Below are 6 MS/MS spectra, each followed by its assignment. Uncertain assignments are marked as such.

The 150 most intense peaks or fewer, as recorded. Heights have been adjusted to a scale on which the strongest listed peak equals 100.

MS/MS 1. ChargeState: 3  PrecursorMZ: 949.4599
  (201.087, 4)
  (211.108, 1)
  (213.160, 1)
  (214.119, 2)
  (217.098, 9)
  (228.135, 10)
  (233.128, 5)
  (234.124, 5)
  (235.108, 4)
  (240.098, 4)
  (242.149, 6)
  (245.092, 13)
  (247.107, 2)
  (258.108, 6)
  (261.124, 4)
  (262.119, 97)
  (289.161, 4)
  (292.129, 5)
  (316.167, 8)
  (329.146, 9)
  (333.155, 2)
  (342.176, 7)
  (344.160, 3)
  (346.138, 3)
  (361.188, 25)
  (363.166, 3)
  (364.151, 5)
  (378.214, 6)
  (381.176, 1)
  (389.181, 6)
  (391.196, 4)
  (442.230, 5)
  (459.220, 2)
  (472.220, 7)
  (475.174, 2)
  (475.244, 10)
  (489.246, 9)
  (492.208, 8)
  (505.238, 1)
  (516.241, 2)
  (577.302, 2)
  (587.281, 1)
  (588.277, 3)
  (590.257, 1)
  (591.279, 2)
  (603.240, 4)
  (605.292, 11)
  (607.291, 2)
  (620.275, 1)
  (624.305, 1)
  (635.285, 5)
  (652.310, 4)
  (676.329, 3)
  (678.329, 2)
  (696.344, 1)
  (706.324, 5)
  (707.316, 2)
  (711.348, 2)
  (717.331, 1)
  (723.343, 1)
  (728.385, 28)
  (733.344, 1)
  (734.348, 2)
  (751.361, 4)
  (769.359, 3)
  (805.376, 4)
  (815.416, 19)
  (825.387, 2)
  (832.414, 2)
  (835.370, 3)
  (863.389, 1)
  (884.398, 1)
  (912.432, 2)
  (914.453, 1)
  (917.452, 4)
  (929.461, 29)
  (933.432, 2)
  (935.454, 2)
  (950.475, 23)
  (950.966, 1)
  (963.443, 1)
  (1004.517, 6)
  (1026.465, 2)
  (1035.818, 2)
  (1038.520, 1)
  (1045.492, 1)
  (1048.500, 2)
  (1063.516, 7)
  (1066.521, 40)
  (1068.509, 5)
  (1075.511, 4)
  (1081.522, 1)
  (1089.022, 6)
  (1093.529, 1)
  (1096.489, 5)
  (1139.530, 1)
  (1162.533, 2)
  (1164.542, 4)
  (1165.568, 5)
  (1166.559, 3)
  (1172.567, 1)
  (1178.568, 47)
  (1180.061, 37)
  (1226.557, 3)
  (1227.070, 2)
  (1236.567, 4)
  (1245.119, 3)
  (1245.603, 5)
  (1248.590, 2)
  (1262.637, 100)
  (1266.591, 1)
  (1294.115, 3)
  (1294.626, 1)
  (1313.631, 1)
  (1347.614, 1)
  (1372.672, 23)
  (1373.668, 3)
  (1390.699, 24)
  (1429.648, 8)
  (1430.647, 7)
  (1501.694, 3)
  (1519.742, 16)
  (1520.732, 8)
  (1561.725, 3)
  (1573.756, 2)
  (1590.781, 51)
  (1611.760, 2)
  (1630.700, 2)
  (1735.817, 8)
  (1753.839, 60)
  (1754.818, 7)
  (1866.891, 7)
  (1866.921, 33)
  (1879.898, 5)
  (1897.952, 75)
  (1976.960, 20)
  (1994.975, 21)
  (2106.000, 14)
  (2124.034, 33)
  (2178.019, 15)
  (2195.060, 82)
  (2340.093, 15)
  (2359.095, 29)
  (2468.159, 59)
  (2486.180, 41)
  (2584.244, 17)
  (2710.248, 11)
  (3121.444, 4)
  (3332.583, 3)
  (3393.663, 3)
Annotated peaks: int. AE 201.09 | int. NV 214.12 | int. VQ 228.14 | a2 234.12 | int. YA 235.11 | int. EQ-H2O 240.10 | int. QL 242.15 | b2-NH3 245.09 | int. EQ 258.11 | b2 262.12 | y2 289.16 | int. QY 292.13 | y5²⁺ 316.17 | int. AEQ 329.15 | int. NVQ 342.18 | b3-NH3 344.16 | int. YAE-H2O 346.14 | b3 361.19 | int. QYA 363.17 | int. YAE 364.15 | int. VQY 391.20 | int. AEQL 442.23 | b4-NH3 472.22 | y3 475.24 | b4 489.25 | int. QYAE 492.21 | int. NVQY 505.24 | b5-NH3 635.29 | b5 652.31 | b6-NH3 706.32 | b6 723.34 | y6 728.39 | y13-H2O²⁺ 751.36 | y7 815.42 | b7-NH3 835.37 | y8-NH3 912.43 | y8 929.46 | y9-H2O 1048.50 | y9 1066.52 | b9-H2O 1075.51 | y19-H2O²⁺ 1089.02 | b9 1093.53 | y11-NH3 1245.60 | y11 1262.64 | y12 1390.70 | y13 1519.74 | y14-NH3 1573.76 | y14 1590.78 | y15-H2O 1735.82 | y15 1753.84 | y16 1866.92 | y17-H2O 1976.96 | y17 1994.98 | y18-H2O 2106.00 | y18 2124.03 | y19-NH3 2178.02 | y19 2195.06 | y20-H2O 2340.09 | y21-H2O 2468.16 | y21 2486.18
Possible peptides:
* FNVQYAEQLYAEQPVHNSPGVWNR | 0.99
Calculated monoisotopic mass: 2845.3572 Da
From protein: Multifunctional fusion protein (SMACR_02805, A0A8S9A1V2)

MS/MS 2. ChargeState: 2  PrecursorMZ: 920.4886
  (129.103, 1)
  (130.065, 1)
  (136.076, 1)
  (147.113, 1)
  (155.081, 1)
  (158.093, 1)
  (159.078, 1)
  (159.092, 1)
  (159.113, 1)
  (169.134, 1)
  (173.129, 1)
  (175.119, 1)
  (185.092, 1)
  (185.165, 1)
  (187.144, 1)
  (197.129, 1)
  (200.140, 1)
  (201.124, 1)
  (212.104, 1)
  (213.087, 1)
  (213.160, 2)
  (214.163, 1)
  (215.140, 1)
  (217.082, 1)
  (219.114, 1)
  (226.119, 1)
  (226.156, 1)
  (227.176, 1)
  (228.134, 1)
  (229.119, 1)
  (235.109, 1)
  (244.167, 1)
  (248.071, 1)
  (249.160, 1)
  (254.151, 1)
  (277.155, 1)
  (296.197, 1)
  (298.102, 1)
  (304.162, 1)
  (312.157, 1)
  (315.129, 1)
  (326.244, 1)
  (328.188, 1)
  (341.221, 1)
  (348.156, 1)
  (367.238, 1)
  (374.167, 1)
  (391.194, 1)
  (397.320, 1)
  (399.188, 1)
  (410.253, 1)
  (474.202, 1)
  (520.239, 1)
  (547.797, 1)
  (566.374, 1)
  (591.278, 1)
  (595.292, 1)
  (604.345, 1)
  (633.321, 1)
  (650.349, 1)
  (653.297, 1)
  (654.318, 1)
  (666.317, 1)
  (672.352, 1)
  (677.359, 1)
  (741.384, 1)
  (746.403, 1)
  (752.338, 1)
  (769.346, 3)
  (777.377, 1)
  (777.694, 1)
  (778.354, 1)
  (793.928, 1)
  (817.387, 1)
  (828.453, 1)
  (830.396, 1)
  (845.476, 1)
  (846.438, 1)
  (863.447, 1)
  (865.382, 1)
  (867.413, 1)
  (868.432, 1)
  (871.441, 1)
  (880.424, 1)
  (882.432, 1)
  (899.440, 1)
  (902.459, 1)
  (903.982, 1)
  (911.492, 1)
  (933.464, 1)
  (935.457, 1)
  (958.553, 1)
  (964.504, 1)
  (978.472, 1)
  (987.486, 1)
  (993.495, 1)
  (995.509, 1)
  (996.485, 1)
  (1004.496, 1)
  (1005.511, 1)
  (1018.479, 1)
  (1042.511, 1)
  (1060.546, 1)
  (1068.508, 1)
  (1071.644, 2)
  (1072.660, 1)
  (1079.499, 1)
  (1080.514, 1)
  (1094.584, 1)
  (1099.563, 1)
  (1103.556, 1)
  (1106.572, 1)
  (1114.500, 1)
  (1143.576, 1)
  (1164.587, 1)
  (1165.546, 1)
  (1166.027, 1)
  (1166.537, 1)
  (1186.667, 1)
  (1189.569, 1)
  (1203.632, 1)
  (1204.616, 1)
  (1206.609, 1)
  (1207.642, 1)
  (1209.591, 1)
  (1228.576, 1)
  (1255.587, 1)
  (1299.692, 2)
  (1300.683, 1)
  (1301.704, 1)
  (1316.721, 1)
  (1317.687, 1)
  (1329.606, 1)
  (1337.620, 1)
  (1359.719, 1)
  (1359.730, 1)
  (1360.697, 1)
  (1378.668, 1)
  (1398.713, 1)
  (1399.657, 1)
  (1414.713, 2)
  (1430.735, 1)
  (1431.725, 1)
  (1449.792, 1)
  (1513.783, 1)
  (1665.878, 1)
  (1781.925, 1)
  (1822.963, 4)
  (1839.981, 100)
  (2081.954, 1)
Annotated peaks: b2 155.08 | y1-NH3 158.09 | y1 175.12 | a3 226.16 | b3 254.15 | y2 304.16 | y3-NH3 374.17 | y3 391.19 | b4 410.25 | y4 520.24 | b10²⁺ 547.80 | b11²⁺ 604.35 | y5 633.32 | b6 654.32 | y6 746.40 | b7 769.35 | y13²⁺ 793.93 | y7-NH3 828.45 | y7 845.48 | b8 882.43 | prec-H2O²⁺ 911.49 | y8 958.55 | b9 995.51 | y9 1071.64 | b10 1094.58 | y10 1186.67 | y11 1301.70 | y12 1430.74 | b13 1449.79 | b15 1665.88 | prec 1839.98
Possible peptides:
* GPVREDDILVLLESER | 0.60

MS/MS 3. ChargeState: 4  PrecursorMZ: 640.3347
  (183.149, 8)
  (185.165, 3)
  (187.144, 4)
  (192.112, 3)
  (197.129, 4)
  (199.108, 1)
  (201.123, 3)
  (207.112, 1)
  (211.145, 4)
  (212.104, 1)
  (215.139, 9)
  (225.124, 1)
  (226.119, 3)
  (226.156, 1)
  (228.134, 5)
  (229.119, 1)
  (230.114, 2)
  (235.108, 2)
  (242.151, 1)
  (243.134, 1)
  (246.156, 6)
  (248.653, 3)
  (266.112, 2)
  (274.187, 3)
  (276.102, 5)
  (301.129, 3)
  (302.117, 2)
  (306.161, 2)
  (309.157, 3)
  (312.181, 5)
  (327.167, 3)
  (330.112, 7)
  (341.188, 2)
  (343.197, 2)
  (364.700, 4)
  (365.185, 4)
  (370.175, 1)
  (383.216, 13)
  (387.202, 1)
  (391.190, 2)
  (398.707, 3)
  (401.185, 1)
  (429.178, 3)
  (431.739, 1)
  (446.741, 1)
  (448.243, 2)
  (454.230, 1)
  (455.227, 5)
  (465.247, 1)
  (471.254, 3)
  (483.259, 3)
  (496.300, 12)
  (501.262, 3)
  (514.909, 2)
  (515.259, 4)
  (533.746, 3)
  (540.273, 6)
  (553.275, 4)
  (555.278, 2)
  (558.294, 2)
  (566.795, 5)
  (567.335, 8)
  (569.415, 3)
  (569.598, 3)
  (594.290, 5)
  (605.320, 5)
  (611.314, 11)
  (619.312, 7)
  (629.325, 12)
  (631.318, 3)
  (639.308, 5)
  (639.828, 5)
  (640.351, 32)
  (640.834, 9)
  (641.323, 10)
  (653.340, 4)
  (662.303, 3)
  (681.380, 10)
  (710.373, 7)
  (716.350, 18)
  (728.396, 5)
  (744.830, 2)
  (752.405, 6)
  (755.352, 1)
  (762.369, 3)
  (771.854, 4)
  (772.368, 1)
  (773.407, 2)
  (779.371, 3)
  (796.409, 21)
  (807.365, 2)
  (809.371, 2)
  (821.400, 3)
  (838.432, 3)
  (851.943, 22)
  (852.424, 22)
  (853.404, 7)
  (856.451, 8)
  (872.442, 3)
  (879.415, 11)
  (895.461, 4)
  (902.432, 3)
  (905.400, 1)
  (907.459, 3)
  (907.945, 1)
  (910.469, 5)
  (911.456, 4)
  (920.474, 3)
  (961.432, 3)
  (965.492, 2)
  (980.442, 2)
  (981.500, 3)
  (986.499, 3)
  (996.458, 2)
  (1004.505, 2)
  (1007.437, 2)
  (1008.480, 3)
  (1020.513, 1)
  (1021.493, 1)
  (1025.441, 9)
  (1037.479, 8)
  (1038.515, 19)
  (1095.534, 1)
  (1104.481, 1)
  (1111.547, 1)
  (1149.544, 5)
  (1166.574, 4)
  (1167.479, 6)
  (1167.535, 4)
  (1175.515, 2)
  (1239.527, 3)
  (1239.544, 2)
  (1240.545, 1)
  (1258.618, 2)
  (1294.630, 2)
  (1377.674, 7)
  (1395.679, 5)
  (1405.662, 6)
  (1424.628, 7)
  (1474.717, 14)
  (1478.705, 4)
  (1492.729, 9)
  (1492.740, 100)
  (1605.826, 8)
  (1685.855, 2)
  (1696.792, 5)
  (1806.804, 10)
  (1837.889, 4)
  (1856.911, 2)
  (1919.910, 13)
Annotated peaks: b2-H2O 212.10 | b2 230.11 | int. PTQ-H2O 309.16 | int. PTQ 327.17 | b3 343.20 | b4-NH3 454.23 | int. PTQQ 455.23 | b4 471.25 | y4-NH3 501.26 | b5-H2O 540.27 | b5 558.29 | y5 605.32 | b6-H2O 611.31 | b6 629.33 | b7-H2O 710.37 | b7 728.40 | y6 752.41 | b8-H2O 838.43 | y16²⁺ 851.94 | b8 856.45 | y17-NH3²⁺ 907.46 | y8 910.47 | y18²⁺ 965.49 | y9 981.50 | y10-H2O 1020.51 | y10-NH3 1021.49 | y10 1038.52 | y11-NH3 1149.54 | y11 1166.57 | y12 1294.63 | y13-H2O 1377.67 | y13 1395.68 | y14-H2O 1474.72 | y14 1492.74 | y15 1605.83 | y16-NH3 1685.86
Possible peptides:
* QTIQSAVQPLPTQQGAGTFSENKK | 0.98
Calculated monoisotopic mass: 2557.3136 Da
From protein: Linoleate diol synthase (SMACR_09193, A0A8S9A3N1)

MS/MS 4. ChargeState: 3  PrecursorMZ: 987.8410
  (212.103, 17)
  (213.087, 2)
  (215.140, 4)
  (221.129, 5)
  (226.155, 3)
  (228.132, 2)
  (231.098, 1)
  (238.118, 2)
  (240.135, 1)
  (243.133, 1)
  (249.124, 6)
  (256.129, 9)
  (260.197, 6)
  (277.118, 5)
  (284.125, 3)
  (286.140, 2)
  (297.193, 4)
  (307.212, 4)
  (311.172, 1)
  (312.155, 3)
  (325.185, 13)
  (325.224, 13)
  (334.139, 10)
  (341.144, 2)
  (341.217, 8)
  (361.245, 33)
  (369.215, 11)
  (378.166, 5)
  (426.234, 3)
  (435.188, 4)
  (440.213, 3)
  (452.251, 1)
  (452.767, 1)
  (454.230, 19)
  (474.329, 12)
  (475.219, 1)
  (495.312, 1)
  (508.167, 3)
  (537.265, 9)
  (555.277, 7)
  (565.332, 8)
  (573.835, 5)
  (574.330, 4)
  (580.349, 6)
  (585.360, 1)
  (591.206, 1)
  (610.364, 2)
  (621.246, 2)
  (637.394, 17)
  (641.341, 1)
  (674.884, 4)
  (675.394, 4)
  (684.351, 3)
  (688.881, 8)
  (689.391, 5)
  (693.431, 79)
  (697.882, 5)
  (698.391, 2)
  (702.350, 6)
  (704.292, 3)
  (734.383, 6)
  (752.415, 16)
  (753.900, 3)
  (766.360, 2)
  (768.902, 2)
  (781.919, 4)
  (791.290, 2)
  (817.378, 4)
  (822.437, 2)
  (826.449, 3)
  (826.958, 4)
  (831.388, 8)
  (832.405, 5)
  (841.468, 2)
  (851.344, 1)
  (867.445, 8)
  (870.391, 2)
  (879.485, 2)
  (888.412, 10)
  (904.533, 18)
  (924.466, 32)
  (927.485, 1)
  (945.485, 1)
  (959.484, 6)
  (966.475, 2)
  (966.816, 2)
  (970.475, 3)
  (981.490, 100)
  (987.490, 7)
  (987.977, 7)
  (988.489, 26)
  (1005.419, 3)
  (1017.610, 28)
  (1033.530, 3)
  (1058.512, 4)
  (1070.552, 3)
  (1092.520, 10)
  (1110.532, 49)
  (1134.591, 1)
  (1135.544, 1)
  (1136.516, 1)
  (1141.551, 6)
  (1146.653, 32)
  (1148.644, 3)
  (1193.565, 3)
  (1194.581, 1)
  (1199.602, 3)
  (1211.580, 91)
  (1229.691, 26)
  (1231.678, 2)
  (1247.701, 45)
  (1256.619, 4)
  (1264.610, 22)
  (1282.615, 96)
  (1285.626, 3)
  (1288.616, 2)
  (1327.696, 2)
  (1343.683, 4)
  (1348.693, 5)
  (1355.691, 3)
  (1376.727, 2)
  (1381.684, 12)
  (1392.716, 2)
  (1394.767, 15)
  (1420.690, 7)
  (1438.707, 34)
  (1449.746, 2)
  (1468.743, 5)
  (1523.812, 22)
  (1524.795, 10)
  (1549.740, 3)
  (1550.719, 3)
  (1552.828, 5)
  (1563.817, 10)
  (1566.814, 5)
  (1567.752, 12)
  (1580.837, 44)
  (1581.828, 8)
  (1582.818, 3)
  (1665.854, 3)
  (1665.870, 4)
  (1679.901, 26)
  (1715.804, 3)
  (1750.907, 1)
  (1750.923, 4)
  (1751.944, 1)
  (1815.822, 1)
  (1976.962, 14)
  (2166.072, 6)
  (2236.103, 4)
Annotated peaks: int. PN 212.10 | int. ET-H2O 213.09 | int. IT 215.14 | int. TF-CO 221.13 | b2 226.16 | int. NI 228.13 | int. ET 231.10 | int. PSA-H2O 238.12 | int. IE 243.13 | int. TF 249.12 | int. PSA 256.13 | y2 260.20 | int. FE 277.12 | int. EGV 286.14 | b3-H2O 307.21 | int. IPN 325.19 | b3 325.22 | int. FEG 334.14 | y3 361.25 | int. PSAI 369.22 | int. ETF 378.17 | int. TFEG 435.19 | int. PVPSA 452.25 | b9²⁺ 452.77 | int. PNIE 454.23 | y4 474.33 | int. PNIET 555.28 | int. PVPSAI 565.33 | b11²⁺ 573.84 | b6 580.35 | y5 637.39 | b13-H2O²⁺ 688.88 | b7 693.43 | b13²⁺ 697.88 | int. PNIETF 702.35 | y6 752.42 | b14-NH3²⁺ 753.90 | b15-H2O²⁺ 781.92 | y7 867.45 | b9 904.53 | y8 924.47 | y9 981.49 | b10 1017.61 | y10-H2O 1092.52 | y10 1110.53 | b11 1146.65 | y11-H2O 1193.57 | y11 1211.58 | b12-H2O 1229.69 | b12 1247.70 | y12-H2O 1264.61 | y12 1282.62 | y13 1381.68 | b13 1394.77 | y14-H2O 1420.69 | y14 1438.71 | b14 1523.81 | y15-H2O 1549.74 | y15-NH3 1550.72 | b15-NH3 1563.82 | y15 1567.75 | b15 1580.84 | b15+i 1581.83 | b16 1679.90 | b17 1750.92
Possible peptides:
* KPVPSAIPNIETFEGVATEGGDDYITLK | 0.99
Calculated monoisotopic mass: 2960.5019 Da
From protein: 26S proteasome regulatory subunit 6B homolog (SMACR_03700, A0A8S9A389)

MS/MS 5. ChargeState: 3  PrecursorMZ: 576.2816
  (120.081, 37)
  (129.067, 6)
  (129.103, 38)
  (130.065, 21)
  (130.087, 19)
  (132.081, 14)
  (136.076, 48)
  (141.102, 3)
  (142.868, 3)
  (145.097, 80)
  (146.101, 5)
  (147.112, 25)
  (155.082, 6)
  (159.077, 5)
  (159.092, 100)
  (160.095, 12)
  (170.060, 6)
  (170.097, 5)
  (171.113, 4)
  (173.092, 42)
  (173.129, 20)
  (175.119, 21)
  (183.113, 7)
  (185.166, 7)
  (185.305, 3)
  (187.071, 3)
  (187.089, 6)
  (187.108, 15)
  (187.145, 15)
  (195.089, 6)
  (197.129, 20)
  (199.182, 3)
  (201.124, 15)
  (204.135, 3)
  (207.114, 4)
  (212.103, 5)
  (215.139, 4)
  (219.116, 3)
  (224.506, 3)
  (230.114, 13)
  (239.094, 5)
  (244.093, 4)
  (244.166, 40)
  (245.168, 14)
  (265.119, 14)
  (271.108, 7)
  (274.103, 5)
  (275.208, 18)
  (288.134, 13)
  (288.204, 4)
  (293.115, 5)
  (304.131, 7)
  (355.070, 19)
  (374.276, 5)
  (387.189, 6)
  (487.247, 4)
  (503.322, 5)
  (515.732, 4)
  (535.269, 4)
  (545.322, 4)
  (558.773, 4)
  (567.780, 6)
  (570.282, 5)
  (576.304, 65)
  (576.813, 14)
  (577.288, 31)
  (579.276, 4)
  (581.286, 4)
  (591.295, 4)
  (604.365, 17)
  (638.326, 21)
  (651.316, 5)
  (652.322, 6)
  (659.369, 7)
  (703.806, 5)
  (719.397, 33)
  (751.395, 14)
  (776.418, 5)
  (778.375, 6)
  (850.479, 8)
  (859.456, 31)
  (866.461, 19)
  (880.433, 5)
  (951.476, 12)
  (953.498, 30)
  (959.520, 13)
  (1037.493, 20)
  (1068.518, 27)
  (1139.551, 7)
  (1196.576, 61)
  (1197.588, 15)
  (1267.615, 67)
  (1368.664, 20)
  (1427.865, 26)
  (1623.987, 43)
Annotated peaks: F immonium 120.08 | int. AG 129.07 | y1-H2O 129.10 | y1-NH3 130.09 | a2 145.10 | a2+i 146.10 | y1 147.11 | b2-H2O 155.08 | int. AD-CO 159.08 | W immonium 159.09 | W immonium+i 160.10 | b2 173.09 | int. AD 187.07 | int. TAG-H2O 212.10 | int. TAG 230.11 | int. GAD 244.09 | int. ADS 274.10 | y2 275.21 | int. WT 288.13 | y3 374.28 | y4 503.32 | y10²⁺ 570.28 | y5 604.37 | y6 719.40 | y7 866.46 | y8 953.50 | y9 1068.52 | y10 1139.55 | y11 1196.58 | y11+i 1197.59 | y12 1267.62 | y13 1368.66
Possible peptides:
* TAWTAGADSFDTEVKK | 0.99
Calculated monoisotopic mass: 1725.8210 Da
From protein: Phosphoenolpyruvate carboxykinase (ATP) (SMACR_00695, A0A8S8ZZC0)

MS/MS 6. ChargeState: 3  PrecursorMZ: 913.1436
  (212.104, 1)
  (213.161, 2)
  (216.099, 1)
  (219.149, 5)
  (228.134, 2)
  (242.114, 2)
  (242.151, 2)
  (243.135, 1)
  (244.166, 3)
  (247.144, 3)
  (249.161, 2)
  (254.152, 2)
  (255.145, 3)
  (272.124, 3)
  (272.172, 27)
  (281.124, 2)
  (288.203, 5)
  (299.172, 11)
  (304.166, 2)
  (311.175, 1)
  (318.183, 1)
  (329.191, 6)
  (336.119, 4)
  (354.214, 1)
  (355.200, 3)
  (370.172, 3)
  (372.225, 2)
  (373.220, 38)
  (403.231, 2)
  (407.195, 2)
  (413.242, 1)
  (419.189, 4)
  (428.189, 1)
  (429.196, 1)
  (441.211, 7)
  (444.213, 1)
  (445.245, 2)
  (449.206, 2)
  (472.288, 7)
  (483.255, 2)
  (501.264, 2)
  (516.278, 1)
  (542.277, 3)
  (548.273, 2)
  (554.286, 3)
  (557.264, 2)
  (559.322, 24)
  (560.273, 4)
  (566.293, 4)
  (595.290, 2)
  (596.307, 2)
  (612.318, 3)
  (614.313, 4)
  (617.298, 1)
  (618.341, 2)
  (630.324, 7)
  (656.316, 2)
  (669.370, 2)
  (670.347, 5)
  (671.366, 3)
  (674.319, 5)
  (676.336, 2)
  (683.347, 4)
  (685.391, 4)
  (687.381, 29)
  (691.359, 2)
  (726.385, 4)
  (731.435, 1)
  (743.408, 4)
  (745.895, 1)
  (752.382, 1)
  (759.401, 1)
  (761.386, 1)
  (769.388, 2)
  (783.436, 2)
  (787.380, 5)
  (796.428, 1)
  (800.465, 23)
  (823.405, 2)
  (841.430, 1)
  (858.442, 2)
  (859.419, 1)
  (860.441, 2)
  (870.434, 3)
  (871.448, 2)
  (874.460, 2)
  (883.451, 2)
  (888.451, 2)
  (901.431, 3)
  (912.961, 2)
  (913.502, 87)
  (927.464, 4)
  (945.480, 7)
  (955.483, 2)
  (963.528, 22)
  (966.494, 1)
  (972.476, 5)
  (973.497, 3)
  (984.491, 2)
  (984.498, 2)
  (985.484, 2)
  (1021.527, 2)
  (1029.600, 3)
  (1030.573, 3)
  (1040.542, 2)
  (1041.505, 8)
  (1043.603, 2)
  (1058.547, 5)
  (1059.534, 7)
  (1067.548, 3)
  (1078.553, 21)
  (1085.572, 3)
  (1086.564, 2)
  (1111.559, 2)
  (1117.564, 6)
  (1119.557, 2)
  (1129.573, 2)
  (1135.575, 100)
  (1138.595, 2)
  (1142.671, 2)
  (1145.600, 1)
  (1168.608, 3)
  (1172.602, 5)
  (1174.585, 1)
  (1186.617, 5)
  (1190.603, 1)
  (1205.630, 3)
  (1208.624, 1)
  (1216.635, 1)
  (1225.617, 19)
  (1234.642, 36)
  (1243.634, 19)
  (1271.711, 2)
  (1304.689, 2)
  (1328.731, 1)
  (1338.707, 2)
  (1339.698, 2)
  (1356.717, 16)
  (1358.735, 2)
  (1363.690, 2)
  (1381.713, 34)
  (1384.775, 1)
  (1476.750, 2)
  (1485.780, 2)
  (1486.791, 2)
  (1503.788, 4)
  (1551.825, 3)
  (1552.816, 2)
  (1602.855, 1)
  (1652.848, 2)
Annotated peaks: int. NP 212.10 | int. QS 216.10 | int. FV-CO 219.15 | y4-NH3²⁺ 228.13 | int. LQ 242.15 | int. FV 247.14 | y2-NH3 255.15 | int. VGD 272.12 | y2 272.17 | b3 299.17 | int. FVG 304.17 | int. GIF 318.18 | int. GDY 336.12 | y3 373.22 | int. PSFL 445.25 | int. GDYL 449.21 | y4 472.29 | b5 483.26 | y5 559.32 | int. PSFLD 560.27 | b6-H2O 612.32 | b6 630.32 | y6-H2O 669.37 | y6-NH3 670.35 | y6 687.38 | y12²⁺ 691.36 | b7-NH3 726.39 | b7 743.41 | y7-NH3 783.44 | y7 800.47 | b8 858.44 | y8 963.53 | b10 972.48 | b11-H2O 1067.55 | y9 1078.55 | b11 1085.57 | y10-H2O 1117.56 | y10 1135.58 | b12-H2O 1168.61 | b12 1186.62 | y11-H2O 1216.64 | b13-H2O 1225.62 | y11 1234.64 | b13 1243.63 | b14-H2O 1338.71 | b14-NH3 1339.70 | b14 1356.72 | y12-H2O 1363.69 | y12 1381.71 | b15-H2O 1485.78 | b15-H2O+i 1486.79 | b15 1503.79 | y14 1551.83 | y14+i 1552.82 | b16 1602.86
Possible peptides:
* AINPSFLDGGLTGIFVGDYLQSVTPR | 0.99
Calculated monoisotopic mass: 2736.4123 Da
From protein: Translocase of outer membrane 40 kDa subunit (SMACR_07561, A0A8S8ZZA0)

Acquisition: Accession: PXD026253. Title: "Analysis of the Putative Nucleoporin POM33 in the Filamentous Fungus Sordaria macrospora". The sample was obtained from Sordaria macrospora. The study asks which proteins interact with the putative nucleoporin POM33 in Sordaria macrospora, and whether it anchors the STRIPAK complex. TagRFP-T pulldowns from a POM33-TagRFP-T complemented deletion strain were compared with a free TagRFP-T control strain, with three biological replicates in two independent experiments, followed by label-free quantification. Mycelium grown 3 d in liquid BMM; anti-TagRFP-T immunoprecipitation on Protein G Dynabeads; SDS-PAGE, lanes cut into 4 pieces, tryptic in-gel digestion, C18 StageTips; nanoLC C18 94 min gradient, Q Exactive HF, top10 HCD DDA; MaxQuant LFQ. The digesting enzyme was trypsin. MS used: Q Exactive HF. The peak lists were processed by MaxQuant, which moves fragments of known charge to their 1+ m/z.